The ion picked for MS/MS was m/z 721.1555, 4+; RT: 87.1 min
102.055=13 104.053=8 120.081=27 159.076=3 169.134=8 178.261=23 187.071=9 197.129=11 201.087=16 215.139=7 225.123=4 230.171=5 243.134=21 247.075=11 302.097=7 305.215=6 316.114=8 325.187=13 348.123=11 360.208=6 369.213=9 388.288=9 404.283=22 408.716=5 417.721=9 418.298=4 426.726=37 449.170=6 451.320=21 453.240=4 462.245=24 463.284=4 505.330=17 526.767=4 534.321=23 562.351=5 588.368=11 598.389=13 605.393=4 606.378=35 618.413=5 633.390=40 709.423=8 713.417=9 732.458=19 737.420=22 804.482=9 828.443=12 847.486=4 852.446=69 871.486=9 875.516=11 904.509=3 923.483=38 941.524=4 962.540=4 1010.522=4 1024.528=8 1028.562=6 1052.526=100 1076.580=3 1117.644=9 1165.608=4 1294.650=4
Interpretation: (+304.21)-GTAVVNGEFK(+304.21)ELSLDDFK(+304.21)
How sure: 90%
Alternative assignments: -
Calculated mass: 2880.6055 Da
Bonds covered: 10 of 17
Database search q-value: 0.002
Order not fixed by the main ion series: G1-T2, N6-L12
Ion assignments:
102.055=13[Imm-E] 104.053=8[n/a] 120.081=27[Imm-F] 159.076=3[n/a] 169.134=8[n/a] 178.261=23[n/a] 187.071=9[n/a] 197.129=11[n/a] 201.087=16[n/a] 215.139=7[n/a] 225.123=4[n/a] 230.171=5[n/a] 243.134=21[n/a] 247.075=11[n/a] 302.097=7[n/a] 305.215=6[whole tag] 316.114=8[n/a] 325.187=13[n/a] 348.123=11[n/a] 360.208=6[n/a] 369.213=9[n/a] 388.288=9[n/a] 404.283=22[n/a] 408.716=5[n/a] 417.721=9[n/a] 418.298=4[n/a] 426.726=37[n/a] 449.170=6[n/a] 451.320=21[y1] 453.240=4[n/a] 462.245=24[n/a] 463.284=4[b2] 505.330=17[n/a] 526.767=4[n/a] 534.321=23[b3] 562.351=5[n/a] 588.368=11[n/a] 598.389=13[y2] 605.393=4[a4] 606.378=35[n/a] 618.413=5[n/a] 633.390=40[b4] 709.423=8[EFK(+304.21) internal] 713.417=9[y3] 732.458=19[b5] 737.420=22[n/a] 804.482=9[n/a] 828.443=12[y4] 847.486=4[n/a] 852.446=69[n/a] 871.486=9[n/a] 875.516=11[n/a] 904.509=3[n/a] 923.483=38[n/a] 941.524=4[y5] 962.540=4[b13-NH3++] 1010.522=4[n/a] 1024.528=8[n/a] 1028.562=6[y6] 1052.526=100[n/a] 1076.580=3[n/a] 1117.644=9[n/a] 1165.608=4[n/a] 1294.650=4[n/a]

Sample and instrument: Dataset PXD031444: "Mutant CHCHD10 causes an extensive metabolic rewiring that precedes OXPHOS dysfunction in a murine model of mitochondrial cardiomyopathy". The sample was obtained from Mus musculus. Conditions of this sample: material: heart. The protease used was trypsin. Instrument: Orbitrap Fusion Lumos; fragmentation: HCD.